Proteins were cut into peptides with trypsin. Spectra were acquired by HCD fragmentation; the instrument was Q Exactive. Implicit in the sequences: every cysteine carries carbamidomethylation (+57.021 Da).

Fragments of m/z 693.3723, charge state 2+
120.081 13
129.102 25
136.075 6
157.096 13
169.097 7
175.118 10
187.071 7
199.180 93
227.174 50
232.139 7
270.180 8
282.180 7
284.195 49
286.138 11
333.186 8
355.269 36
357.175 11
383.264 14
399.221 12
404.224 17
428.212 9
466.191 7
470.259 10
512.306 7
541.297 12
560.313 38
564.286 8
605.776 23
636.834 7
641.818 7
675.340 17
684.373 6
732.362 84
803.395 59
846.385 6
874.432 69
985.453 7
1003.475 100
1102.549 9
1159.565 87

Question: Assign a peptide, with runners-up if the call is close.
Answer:
1. LIGVEAAGDGVATGR (prob. 99%)

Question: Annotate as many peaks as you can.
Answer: 129.102 int. GV-CO, 157.096 int. GV, 175.118 y1, 199.180 a2, 227.174 b2, 232.139 y2, 270.180 int. IGV, 284.195 b3, 286.138 int. GVE, 333.186 y3, 355.269 a4, 357.175 int. GVEA, 383.264 b4, 399.221 int. IGVE, 404.224 y4, 512.306 b5, 560.313 y6, 636.834 y14++, 675.340 y7, 732.362 y8, 803.395 y9, 874.432 y10, 1003.475 y11, 1102.549 y12, 1159.565 y13